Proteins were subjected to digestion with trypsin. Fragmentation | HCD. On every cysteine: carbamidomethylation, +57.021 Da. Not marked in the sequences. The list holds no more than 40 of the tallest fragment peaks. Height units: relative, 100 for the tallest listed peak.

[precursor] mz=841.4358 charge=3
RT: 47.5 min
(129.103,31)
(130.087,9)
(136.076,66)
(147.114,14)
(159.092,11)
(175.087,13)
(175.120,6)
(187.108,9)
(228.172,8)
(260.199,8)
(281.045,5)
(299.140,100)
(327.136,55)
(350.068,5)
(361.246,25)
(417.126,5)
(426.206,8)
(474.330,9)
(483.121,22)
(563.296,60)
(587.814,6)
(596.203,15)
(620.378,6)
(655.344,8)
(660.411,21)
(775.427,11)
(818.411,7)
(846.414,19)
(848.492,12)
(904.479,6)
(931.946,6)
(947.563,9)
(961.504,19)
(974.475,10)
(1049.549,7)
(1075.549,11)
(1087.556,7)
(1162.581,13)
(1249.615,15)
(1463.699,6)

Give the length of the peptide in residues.
21 residues long.

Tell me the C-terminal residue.
It is lysine (K).

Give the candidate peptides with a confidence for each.
YYVKTYKIDVSSNGEDWITIK, probability 99%

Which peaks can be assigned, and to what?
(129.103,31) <y(1)-H2O>
(130.087,9) <y(1)-NH3>
(136.076,66) <Imm-Y>
(147.114,14) <y(1)>
(159.092,11) <Imm-W>
(175.087,13) <n/a>
(175.120,6) <n/a>
(187.108,9) <int. VS>
(228.172,8) <int. VK>
(260.199,8) <y(2)>
(281.045,5) <n/a>
(299.140,100) <a(2)>
(327.136,55) <b(2)>
(350.068,5) <n/a>
(361.246,25) <y(3)>
(417.126,5) <n/a>
(426.206,8) <b(3)>
(474.330,9) <y(4)>
(483.121,22) <n/a>
(563.296,60) <n/a>
(587.814,6) <b(9)²⁺>
(596.203,15) <n/a>
(620.378,6) <n/a>
(655.344,8) <b(5)>
(660.411,21) <y(5)>
(775.427,11) <n/a>
(818.411,7) <b(6)>
(846.414,19) <n/a>
(848.492,12) <n/a>
(904.479,6) <y(7)>
(931.946,6) <b(16)²⁺>
(947.563,9) <n/a>
(961.504,19) <y(8)>
(974.475,10) <n/a>
(1049.549,7) <n/a>
(1075.549,11) <y(9)>
(1087.556,7) <n/a>
(1162.581,13) <y(10)>
(1249.615,15) <y(11)>
(1463.699,6) <y(13)>

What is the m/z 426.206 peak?
The peak at m/z 426.206 is b(3): the first 3 residues (YYV), charge 1+.